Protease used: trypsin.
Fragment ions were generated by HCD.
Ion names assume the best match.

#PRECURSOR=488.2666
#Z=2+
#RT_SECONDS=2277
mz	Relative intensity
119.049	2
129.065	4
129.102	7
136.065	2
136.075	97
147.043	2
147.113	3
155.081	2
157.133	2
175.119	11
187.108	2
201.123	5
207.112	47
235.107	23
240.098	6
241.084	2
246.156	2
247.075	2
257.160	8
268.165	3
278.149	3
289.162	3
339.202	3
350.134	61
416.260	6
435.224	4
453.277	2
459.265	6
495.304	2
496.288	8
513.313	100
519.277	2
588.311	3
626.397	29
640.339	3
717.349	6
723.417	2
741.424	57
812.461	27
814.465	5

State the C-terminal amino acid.
Arginine (R).

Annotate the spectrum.
mz,ion
175.12,y(1)
246.16,y(2)
416.26,y(4)
513.31,y(5)
257.16,y(5)++
626.40,y(6)
741.42,y(7)
812.46,y(8)
235.11,b(2)
350.13,b(3)
496.29,y(5)-NH3
723.42,y(7)-H2O
207.11,a(2)
155.08,internal PG
268.17,internal LPG
339.20,internal PGIA
136.08,immonium Y

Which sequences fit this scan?
#1 YADLPGIAR (confidence 99%)

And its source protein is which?
Dynactin subunit 2 (DCTN2, Q13561, Homo sapiens), residues 6 to 14 (shared; other genes: 1).

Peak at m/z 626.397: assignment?
The ion y(6) accounts for m/z 626.397: the last 6 residues (LPGIAR), charge 1+.

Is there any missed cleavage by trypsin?
The peptide contains none.

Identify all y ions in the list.
y1, y2, y4, y5, y6, y7 and y8.